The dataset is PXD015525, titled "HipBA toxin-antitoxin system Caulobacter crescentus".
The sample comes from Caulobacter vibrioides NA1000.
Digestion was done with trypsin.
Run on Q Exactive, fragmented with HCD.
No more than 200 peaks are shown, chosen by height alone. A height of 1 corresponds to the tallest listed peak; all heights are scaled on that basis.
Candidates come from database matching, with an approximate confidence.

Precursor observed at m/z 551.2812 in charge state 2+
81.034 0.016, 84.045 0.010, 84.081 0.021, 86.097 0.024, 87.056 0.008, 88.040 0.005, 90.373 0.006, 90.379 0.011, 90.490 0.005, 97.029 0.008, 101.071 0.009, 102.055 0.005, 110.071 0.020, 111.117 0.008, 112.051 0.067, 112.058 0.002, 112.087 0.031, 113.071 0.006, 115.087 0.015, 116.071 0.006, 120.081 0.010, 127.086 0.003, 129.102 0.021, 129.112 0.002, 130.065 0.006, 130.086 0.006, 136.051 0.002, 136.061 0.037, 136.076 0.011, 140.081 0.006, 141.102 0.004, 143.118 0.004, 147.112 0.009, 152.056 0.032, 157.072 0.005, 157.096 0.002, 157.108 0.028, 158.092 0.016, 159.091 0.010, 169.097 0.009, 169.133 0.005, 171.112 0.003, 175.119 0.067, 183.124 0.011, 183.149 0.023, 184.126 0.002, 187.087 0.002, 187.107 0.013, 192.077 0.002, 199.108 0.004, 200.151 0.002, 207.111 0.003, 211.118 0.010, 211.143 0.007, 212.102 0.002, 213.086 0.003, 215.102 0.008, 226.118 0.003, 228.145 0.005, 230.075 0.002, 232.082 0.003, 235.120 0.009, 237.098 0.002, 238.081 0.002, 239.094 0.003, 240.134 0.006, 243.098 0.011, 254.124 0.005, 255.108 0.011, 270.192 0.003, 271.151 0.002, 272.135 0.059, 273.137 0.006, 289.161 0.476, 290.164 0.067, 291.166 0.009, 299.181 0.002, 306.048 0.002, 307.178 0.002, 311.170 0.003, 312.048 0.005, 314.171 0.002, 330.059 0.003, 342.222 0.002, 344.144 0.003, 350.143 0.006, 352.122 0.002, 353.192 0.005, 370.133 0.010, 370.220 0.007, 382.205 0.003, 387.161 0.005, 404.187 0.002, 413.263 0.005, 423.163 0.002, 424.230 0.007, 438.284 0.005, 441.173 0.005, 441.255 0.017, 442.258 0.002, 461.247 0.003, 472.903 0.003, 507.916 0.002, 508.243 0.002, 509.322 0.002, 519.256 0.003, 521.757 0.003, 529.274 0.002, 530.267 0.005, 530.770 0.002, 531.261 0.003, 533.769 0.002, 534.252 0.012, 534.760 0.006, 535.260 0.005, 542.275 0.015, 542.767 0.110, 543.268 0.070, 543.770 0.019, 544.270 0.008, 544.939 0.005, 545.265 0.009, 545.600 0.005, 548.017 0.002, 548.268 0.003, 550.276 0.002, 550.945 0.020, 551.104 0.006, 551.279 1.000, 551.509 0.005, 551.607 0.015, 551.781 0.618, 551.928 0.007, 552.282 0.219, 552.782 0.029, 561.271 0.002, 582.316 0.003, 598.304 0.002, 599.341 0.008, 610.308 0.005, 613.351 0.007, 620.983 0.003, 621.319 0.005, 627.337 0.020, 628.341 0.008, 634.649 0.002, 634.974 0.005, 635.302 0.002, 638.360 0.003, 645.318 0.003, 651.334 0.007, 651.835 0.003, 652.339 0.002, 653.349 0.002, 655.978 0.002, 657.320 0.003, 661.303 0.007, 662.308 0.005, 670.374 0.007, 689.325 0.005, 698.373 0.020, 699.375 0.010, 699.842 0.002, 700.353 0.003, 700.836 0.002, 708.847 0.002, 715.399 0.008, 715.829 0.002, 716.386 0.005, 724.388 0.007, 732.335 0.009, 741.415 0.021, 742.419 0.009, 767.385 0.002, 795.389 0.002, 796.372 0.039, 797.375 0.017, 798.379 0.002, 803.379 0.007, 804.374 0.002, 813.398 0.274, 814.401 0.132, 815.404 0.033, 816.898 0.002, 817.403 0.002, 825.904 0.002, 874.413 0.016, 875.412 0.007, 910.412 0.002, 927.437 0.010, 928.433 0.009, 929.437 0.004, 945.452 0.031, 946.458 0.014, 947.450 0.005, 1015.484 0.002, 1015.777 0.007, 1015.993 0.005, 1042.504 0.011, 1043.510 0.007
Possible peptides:
1. RAAAAWADNR (99%)
Molecular formula: C46H72N18O14 | Precursor error: +0.3 ppm | Explained intensity: 80% | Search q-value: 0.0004 | Source protein: 3-ketoacyl-CoA thiolase (CCNA_00075, A0A0H3C565) | Protein positions: 176-185 | Protein's organism: Caulobacter vibrioides
Annotation: 87.056 (immonium N), 88.040 (immonium D), 112.087 (immonium R-NH3), 129.112 (a1), 157.108 (y1-H2O), 158.092 (y1-NH3), 159.091 (immonium W), 175.119 (y1), 200.151 (a2), 211.118 (b2-NH3), 228.145 (b2), 230.075 (internal-DN), 271.151 (y2-H2O), 272.135 (y2-NH3), 273.137 (y2-NH3+i), 289.161 (y2), 290.164 (y2+i), 291.166 (y2+2i), 299.181 (b3), 314.171 (b6^2), 342.222 (a4), 353.192 (b4-NH3), 370.220 (b4), 387.161 (y3-NH3), 404.187 (y3), 413.263 (a5), 424.230 (b5-NH3), 441.255 (b5), 442.258 (b5+i), 542.275 (precursor-H2O^2), 542.767 (precursor-NH3^2), 543.268 (precursor-NH3^2+i), 543.770 (precursor-NH3^2+2i), 544.270 (precursor-NH3^2+3i), 551.279 (precursor^2), 551.781 (precursor^2+i), 552.282 (precursor^2+2i), 552.782 (precursor^2+3i), 599.341 (a6), 610.308 (b6-NH3), 627.337 (b6), 628.341 (b6+i), 661.303 (y5), 662.308 (y5+i), 670.374 (a7), 698.373 (b7), 699.375 (b7+i), 732.335 (y6), 795.389 (b8-H2O), 796.372 (b8-NH3), 797.375 (b8-NH3+i), 798.379 (b8-NH3+2i), 803.379 (y7), 813.398 (b8), 814.401 (b8+i), 815.404 (b8+2i), 874.413 (y8), 875.412 (y8+i), 910.412 (b9-NH3), 927.437 (b9), 928.433 (b9+i), 929.437 (b9+2i), 945.452 (y9), 946.458 (y9+i)